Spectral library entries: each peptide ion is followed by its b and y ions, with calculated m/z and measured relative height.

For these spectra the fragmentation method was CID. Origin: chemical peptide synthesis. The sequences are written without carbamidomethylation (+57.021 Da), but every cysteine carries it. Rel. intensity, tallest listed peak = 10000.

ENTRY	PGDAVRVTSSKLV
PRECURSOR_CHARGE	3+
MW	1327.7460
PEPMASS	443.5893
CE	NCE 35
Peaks
#1 155.081 [200] <b2>
#2 180.136 [400] <y3++>
#3 231.170 [700] <y2>
#4 270.108 [500] <b3>
#5 298.661 [400] <b6++>
#6 341.146 [500] <b4>
#7 348.195 [200] <b7++>
#8 359.265 [200] <y3>
#9 398.719 [10000] <b8++>
#10 485.751 [400] <b10++>
#11 494.811 [700] <y9++>
#12 530.330 [1100] <y10++>
#13 533.329 [200] <y5>
#14 549.799 [4299] <b11++>
#15 587.843 [1600] <y11++>
#16 596.315 [100] <b6>
#17 606.341 [2200] <b12++>
#18 616.354 [3701] <y12++>
#19 634.377 [100] <y6>
#20 695.383 [100] <b7>
#21 796.431 [200] <b8>
#22 883.463 [100] <b9>
#23 970.495 [300] <b10>

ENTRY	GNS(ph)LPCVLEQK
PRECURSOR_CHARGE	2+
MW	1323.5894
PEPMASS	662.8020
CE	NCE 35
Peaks
#1 275.171 [500] <y2>
#2 339.070 [600] <b3>
#3 388.702 [100] <y6++>
#4 404.214 [600] <y3>
#5 437.229 [700] <y7++>
#6 452.154 [300] <b4>
#7 493.771 [200] <y8++>
#8 517.298 [1100] <y4>
#9 549.207 [200] <b5>
#10 577.270 [400] <y9++>
#11 616.366 [300] <y5>
#12 634.291 [3101] <y10++>
#13 776.397 [200] <y6>
#14 808.306 [100] <b7>
#15 873.450 [10000] <y7>
#16 921.390 [100] <b8>
#17 986.534 [300] <y8>
#18 1178.491 [200] <b10>

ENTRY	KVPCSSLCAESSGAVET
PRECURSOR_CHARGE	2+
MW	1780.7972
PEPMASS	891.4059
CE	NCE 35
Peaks
#1 348.177 [345] <y3>
#2 419.214 [172] <y4>
#3 466.720 [345] <b8++>
#4 563.267 [172] <y6>
#5 572.286 [862] <b5>
#6 610.276 [345] <b11++>
#7 650.299 [1207] <y7>
#8 653.792 [690] <b12++>
#9 659.318 [1379] <b6>
#10 682.303 [345] <b13++>
#11 717.821 [2413] <b14++>
#12 767.355 [6206] <b15++>
#13 772.402 [8276] <b7>
#14 779.342 [862] <y8>
#15 831.877 [10000] <b16++>
#16 850.379 [1207] <y9>
#17 932.433 [690] <b8>
#18 1003.470 [1207] <b9>
#19 1010.410 [862] <y10>
#20 1123.494 [172] <y11>
#21 1132.513 [2069] <b10>
#22 1210.526 [517] <y12>
#23 1219.545 [1379] <b11>
#24 1306.577 [1724] <b12>
#25 1363.598 [345] <b13>
#26 1434.635 [1035] <b14>
#27 1533.704 [1379] <b15>
#28 1554.641 [3103] <y15>

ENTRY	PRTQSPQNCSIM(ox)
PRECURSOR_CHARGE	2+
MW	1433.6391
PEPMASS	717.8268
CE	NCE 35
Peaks
#1 279.137 [600] <y2>
#2 355.209 [100] <b3>
#3 366.169 [300] <y3>
#4 455.230 [100] <b8++>
#5 483.267 [400] <b4>
#6 526.200 [900] <y4>
#7 535.246 [400] <b9++>
#8 570.299 [10000] <b5>
#9 578.762 [200] <b10++>
#10 635.304 [4199] <b11++>
#11 640.243 [1801] <y5>
#12 667.352 [700] <b6>
#13 669.300 [700] <y11++>
#14 768.302 [300] <y6>
#15 795.411 [1300] <b7>
#16 865.354 [6201] <y7>
#17 909.454 [1600] <b8>
#18 1069.484 [1100] <b9>
#19 1156.516 [800] <b10>
#20 1269.600 [2100] <b11>

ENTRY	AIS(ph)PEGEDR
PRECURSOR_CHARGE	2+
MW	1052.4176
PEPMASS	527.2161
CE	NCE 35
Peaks
#1 175.119 [800] <y1>
#2 185.128 [2100] <b2>
#3 290.146 [1000] <y2>
#4 303.130 [400] <y5++>
#5 352.127 [7402] <b3>
#6 419.188 [400] <y3>
#7 435.155 [2000] <y7++>
#8 449.180 [200] <b4>
#9 476.210 [2300] <y4>
#10 491.698 [1100] <y8++>
#11 578.222 [600] <b5>
#12 605.253 [700] <y5>
#13 635.244 [100] <b6>
#14 702.305 [10000] <y6>
#15 764.286 [300] <b7>
#16 869.304 [6299] <y7>
#17 879.313 [600] <b8>